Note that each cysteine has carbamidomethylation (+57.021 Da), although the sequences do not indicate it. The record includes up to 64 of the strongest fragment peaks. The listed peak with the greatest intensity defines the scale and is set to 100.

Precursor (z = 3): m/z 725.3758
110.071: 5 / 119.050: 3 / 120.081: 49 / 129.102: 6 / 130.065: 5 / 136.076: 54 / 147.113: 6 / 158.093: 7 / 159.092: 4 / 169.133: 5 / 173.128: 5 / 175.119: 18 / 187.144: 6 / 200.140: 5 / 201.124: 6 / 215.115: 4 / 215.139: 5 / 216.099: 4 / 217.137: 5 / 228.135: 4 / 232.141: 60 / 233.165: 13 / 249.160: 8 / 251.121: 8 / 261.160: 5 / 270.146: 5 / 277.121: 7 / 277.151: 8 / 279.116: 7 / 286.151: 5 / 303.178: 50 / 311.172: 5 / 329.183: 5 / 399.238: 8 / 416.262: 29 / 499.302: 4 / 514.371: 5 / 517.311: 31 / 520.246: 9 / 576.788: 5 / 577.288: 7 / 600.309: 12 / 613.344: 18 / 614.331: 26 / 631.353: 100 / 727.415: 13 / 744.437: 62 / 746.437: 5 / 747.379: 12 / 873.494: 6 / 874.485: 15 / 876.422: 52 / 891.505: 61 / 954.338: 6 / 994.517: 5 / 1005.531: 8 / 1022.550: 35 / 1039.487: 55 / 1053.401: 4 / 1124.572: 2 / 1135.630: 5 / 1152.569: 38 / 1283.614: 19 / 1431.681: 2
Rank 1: REISNFEYLMFLNTIAGR - 99%
PTMs: none
Formula: C98H152N26O28S
Bonds covered: 15 of 17
Precursor neutral mass: 2173.106 Da
Stretches of unproven order: R1-E2, S4-N5
Fragment matches:
ion	m/z
y6	631.353
y7	744.437
y8	891.505
y2	232.141
b8	1039.487
Y immonium	136.076
b7	876.422
y3	303.178
F immonium	120.081
b9	1152.569
y9	1022.550
y5	517.311
y4	416.262
y6-NH3	614.331
b10	1283.614
y1	175.119
y6-H2O	613.344
y8-NH3	874.485
int FL-CO	233.165
y7-NH3	727.415
b5	600.309
b6	747.379
b8(2+)	520.246
b3	399.238
int MF-CO	251.121
int FE	277.121
y1-NH3	158.093
int MF	279.116
int TI-CO	187.144
int IS	201.124
y8-H2O	873.494
int LN-CO	200.140
y10	1135.630
int LNT-H2O	311.172
int TI	215.139
b9(2+)	576.788
int LNT	329.183
b2	286.151
int IS-CO	173.128
int FL	261.160
int NT	216.099
int LN	228.135
y2-NH3	215.115
y5-H2O	499.302
a9	1124.572

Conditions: The sample is from Homo sapiens. Digestion was done with trypsin. Fragmentation method: HCD.